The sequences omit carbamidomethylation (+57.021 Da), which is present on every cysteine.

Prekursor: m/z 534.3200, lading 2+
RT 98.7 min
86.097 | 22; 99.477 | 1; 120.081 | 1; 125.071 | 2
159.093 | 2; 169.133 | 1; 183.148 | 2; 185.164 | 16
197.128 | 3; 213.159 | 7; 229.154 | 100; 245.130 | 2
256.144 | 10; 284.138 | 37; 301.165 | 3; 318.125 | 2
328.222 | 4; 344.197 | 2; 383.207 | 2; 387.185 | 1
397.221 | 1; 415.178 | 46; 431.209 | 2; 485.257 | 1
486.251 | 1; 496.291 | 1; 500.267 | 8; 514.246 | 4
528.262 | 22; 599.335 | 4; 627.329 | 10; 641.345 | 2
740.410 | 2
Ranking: {"IVPWMIVPL": "99%"}
Elemental formula: C54H86N10O10S
Calculated monoisotopic mass: 1066.6249 Da
Bond coverage: 5 of 8
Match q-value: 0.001
Protein: Iron starvation induced protein (ISIP2A, B7FYL2)
Taxon: Phaeodactylum tricornutum
Observed mass: 1066.625 Da
Identified fragments:
y2	229.154
y3	328.222
b2	213.159
b4	496.291
b5	627.329
b6	740.410
a2	185.164
a5	599.335
VP-CO internal	169.133
VP internal	197.128
MI internal	245.130
PW-CO internal	256.144
PW internal	284.138
WM internal	318.125
MIV internal	344.197
VPW internal	383.207
PWM internal	415.178
WMI internal	431.209
VPWM internal	514.246
PWMI internal	528.262
immonium L/I	86.097
immonium W	159.093

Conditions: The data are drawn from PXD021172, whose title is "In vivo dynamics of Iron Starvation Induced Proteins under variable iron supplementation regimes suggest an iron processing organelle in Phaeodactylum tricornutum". The material is from Phaeodactylum tricornutum. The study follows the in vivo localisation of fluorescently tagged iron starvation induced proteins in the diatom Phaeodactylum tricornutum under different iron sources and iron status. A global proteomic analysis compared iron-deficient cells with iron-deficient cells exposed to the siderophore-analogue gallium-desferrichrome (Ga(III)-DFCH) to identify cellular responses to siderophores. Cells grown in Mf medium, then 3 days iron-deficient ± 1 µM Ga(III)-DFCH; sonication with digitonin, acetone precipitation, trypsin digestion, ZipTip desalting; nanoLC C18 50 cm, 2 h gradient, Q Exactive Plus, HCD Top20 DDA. Sample details: material: cells. The protease here was trypsin. Mass spectrometer used: Q Exactive Plus.